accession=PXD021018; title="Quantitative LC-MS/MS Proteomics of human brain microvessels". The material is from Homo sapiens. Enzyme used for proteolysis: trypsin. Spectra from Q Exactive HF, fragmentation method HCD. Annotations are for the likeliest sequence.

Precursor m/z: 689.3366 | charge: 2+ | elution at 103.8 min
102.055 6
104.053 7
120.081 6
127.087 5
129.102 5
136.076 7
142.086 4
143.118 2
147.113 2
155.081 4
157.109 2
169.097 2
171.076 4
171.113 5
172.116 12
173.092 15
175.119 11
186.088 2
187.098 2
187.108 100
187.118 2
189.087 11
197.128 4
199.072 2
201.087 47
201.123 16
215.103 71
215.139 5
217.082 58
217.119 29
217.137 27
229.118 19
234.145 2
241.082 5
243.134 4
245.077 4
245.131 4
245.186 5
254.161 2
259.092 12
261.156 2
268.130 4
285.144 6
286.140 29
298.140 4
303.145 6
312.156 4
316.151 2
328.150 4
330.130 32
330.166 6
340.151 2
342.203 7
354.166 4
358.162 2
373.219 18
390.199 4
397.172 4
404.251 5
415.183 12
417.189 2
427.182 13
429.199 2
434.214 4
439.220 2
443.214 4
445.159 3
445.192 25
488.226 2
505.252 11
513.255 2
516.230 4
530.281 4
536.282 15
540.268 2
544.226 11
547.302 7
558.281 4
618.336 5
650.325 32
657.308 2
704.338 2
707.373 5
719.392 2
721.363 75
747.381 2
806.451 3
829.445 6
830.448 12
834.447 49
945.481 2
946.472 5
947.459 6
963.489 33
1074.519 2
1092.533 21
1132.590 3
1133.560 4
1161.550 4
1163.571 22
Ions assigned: 102.055 (y1-18), 136.076 (Imm-Y), 143.118 (internal VA-28), 171.113 (internal VA), 173.092 (internal AE-28), 186.088 (internal AN), 187.108 (a2), 201.087 (internal AE), 215.103 (b2), 215.139 (internal EI-28), 217.119 (y2), 241.082 (internal EE-18), 243.134 (internal EI), 254.161 (internal RP), 259.092 (internal EE), 268.130 (b3-18), 286.140 (b3), 330.130 (internal AEE), 373.219 (y3), 397.172 (b4-18), 415.183 (b4), 429.199 (internal VAEE), 434.214 (internal NYR), 443.214 (internal AEEI), 505.252 (internal ANYR), 516.230 (a5), 536.282 (y4), 544.226 (b5), 650.325 (y5), 657.308 (b6), 704.338 (y6-17), 721.363 (y6), 834.447 (y7), 945.481 (y8-18), 946.472 (y8-17), 963.489 (y8), 1074.519 (y9-18), 1092.533 (y9), 1133.560 (a10), 1161.550 (b10), 1163.571 (y10)
Putative peptide: DVAEEIANYRPT
ID confidence: high, 99%
Competing matches: none
Calculated monoisotopic mass: 1376.6572 Da
Error: +1.0 ppm
Intensity explained: 64%
Bond coverage: 9 of 11
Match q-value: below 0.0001
Cleavage: one end was not made by the enzyme
Order not fixed by the main ion series: D1-V2, P11-T12